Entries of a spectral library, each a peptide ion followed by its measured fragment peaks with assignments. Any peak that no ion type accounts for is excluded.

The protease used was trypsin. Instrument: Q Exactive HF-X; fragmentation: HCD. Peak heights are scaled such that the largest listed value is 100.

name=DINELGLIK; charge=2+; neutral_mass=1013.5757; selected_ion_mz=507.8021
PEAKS
129.104 -> I=7 y1-H2O
130.088 -> I=4 y1-NH3
147.115 -> I=8 y1
201.126 -> I=100 a2
216.100 -> I=1 int NE-CO
228.138 -> I=1 int IN
229.121 -> I=13 b2
244.096 -> I=6 int NE
260.200 -> I=8 y2
284.200 -> I=2 int LGL
343.165 -> I=2 b3
357.180 -> I=2 int INE
373.285 -> I=2 y3
414.203 -> I=6 int NELG
430.308 -> I=11 y4
543.393 -> I=10 y5
654.428 -> I=2 y6-H2O
672.437 -> I=7 y6
769.454 -> I=6 y7-NH3
786.482 -> I=36 y7
END
P(correct): 0.99

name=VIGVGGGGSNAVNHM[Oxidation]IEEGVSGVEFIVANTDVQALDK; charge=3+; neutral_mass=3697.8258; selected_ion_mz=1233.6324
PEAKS
129.104 -> I=14 y1-H2O
147.115 -> I=17 y1
185.167 -> I=22 a2
213.162 -> I=21 b2
262.144 -> I=18 y2
270.184 -> I=35 b3
327.208 -> I=12 int IGVG
375.229 -> I=13 y3
426.276 -> I=15 b5
446.268 -> I=24 y4
574.325 -> I=24 y5
673.396 -> I=18 y6
788.414 -> I=16 y7
889.464 -> I=20 y8
897.938 -> I=25 b19²⁺
947.468 -> I=12 b20²⁺
1003.512 -> I=60 y9
1019.500 -> I=17 b22²⁺
1074.551 -> I=95 y10
1133.561 -> I=19 b24²⁺
1173.623 -> I=100 y11
1207.082 -> I=11 b25²⁺
1286.709 -> I=31 y12
1433.782 -> I=22 y13
1562.827 -> I=24 y14
END
P(correct): 0.99

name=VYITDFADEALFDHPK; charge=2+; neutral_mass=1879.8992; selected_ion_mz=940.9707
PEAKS
110.073 -> I=20 H immonium
120.083 -> I=31 F immonium
129.104 -> I=22 y1-H2O
136.078 -> I=43 Y immonium
147.115 -> I=16 y1
226.157 -> I=25 y2-H2O
235.147 -> I=60 a2
244.169 -> I=32 y2
263.142 -> I=100 b2
314.175 -> I=15 int EAL
376.227 -> I=13 b3
381.231 -> I=23 y3
496.257 -> I=12 y4
643.328 -> I=20 y5
756.409 -> I=11 y6
810.413 -> I=13 b7
827.463 -> I=15 y7
956.486 -> I=12 y8
1071.530 -> I=23 y9
1142.567 -> I=31 y10
1289.639 -> I=19 y11
1404.652 -> I=17 y12
1505.719 -> I=26 y13
END
P(correct): 0.99

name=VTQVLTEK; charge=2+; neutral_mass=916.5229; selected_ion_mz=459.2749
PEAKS
101.073 -> I=34 Q immonium
129.104 -> I=100 y1-H2O
130.088 -> I=24 y1-NH3
147.115 -> I=46 y1
173.131 -> I=82 a2
183.115 -> I=21 b2-H2O
201.126 -> I=41 b2
258.148 -> I=11 y2-H2O
276.159 -> I=15 y2
311.175 -> I=13 b3-H2O
329.187 -> I=19 b3
350.209 -> I=27 y6-H2O²⁺
377.209 -> I=51 y3
401.222 -> I=14 y7-NH3²⁺
409.740 -> I=10 y7²⁺
472.282 -> I=10 y4-H2O
490.294 -> I=51 y4
589.364 -> I=60 y5
699.414 -> I=13 y6-H2O
700.396 -> I=42 y6-NH3
717.423 -> I=59 y6
818.471 -> I=64 y7
END
P(correct): 0.99